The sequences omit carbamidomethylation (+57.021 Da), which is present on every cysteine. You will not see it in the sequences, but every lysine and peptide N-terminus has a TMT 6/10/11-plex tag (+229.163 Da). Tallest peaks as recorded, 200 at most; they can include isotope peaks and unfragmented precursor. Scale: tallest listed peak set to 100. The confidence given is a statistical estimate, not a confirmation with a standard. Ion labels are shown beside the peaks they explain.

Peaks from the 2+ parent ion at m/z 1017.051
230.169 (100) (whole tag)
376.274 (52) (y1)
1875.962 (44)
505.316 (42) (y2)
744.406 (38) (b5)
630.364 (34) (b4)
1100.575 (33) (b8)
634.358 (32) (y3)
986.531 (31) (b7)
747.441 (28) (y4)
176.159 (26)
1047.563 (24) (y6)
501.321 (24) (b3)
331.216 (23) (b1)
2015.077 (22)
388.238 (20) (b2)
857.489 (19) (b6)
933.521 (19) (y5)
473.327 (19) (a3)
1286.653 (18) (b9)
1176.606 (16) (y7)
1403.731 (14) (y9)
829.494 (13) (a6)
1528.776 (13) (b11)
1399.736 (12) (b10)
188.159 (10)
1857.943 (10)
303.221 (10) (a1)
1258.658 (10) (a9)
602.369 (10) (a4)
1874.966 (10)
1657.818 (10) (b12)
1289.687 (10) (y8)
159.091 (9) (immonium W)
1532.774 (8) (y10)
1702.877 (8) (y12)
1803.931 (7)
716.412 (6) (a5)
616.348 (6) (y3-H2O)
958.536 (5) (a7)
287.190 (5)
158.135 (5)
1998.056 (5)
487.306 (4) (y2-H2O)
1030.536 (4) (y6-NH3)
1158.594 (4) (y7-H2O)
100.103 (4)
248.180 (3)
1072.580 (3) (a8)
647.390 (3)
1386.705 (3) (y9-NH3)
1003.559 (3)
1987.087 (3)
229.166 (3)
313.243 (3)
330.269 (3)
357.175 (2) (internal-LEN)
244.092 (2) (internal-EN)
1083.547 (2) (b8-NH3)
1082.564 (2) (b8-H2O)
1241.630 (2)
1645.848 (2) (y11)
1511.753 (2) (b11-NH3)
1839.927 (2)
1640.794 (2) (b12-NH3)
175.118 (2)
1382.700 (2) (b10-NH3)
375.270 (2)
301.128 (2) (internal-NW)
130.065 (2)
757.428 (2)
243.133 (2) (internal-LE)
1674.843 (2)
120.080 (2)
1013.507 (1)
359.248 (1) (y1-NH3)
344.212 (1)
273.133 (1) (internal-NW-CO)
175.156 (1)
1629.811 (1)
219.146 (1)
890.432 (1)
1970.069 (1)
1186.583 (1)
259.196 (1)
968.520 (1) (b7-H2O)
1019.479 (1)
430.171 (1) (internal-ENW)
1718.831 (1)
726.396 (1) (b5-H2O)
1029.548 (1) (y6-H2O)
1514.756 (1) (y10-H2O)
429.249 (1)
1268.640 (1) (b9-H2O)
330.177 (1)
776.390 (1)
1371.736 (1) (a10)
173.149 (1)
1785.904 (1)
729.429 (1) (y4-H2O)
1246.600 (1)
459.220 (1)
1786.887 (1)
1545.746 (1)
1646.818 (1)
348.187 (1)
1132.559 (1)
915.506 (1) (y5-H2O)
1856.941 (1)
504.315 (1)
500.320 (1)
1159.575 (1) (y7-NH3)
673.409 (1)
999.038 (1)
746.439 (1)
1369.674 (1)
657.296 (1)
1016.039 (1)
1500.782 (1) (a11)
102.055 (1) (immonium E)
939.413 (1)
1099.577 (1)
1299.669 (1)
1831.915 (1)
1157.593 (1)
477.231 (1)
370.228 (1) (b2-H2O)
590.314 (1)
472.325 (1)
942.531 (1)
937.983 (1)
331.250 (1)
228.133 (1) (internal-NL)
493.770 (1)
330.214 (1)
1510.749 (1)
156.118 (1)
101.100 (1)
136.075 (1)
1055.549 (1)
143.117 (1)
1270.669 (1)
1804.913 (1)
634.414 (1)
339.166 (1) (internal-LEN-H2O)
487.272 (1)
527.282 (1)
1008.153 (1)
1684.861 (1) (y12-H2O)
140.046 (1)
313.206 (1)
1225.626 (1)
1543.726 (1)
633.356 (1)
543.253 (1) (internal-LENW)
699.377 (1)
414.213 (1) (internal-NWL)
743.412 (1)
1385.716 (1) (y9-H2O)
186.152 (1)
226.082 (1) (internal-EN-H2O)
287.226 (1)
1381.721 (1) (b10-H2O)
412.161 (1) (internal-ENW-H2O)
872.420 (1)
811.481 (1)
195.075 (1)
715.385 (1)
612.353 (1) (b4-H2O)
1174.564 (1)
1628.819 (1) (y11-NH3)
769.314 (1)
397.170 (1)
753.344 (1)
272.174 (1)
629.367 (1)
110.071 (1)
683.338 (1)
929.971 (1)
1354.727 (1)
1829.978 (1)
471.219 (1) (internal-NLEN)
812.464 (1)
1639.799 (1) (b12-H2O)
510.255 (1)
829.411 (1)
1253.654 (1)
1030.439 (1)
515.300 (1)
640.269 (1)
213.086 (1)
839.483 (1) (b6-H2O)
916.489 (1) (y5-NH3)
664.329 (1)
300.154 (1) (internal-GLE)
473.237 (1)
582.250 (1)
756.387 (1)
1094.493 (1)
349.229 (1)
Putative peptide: TGLENLENWLEEK (99%)
Explained intensity: 75%
Backbone bonds with an ion: 12 of 12
Protein match: Receptor expression-enhancing protein (NEMVEDRAFT_v1g231023, A7SW66)
Location: 10-22
Observed mass: 2032.087 Da

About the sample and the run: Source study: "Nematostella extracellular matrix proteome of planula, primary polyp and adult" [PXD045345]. Source organism: Nematostella vectensis. Sample details: material: decellularized mesoglea (extracellular matrix). The digesting enzyme was trypsin. Which instrument? Q Exactive.